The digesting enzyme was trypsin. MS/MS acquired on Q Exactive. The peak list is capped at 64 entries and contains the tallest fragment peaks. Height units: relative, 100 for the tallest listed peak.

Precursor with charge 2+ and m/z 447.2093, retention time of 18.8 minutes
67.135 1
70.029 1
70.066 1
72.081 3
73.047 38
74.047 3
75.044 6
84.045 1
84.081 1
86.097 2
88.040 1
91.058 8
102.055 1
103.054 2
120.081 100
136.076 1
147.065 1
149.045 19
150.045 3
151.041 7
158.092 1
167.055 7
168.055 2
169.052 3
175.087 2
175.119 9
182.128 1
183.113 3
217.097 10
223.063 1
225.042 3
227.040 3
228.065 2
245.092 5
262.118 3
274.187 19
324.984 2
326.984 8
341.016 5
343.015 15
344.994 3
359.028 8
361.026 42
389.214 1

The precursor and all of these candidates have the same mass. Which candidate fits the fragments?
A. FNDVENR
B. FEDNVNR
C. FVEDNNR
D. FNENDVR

FNENDVR, candidate D.

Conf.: strong, 95%
Peaks accounted for: 72.081 (immonium V) | 84.045 (immonium E-H2O) | 88.040 (immonium D) | 102.055 (immonium E) | 120.081 (immonium F) | 158.092 (y1-NH3) | 175.119 (y1) | 245.092 (b2-NH3) | 262.118 (b2) | 274.187 (y2) | 389.214 (y3)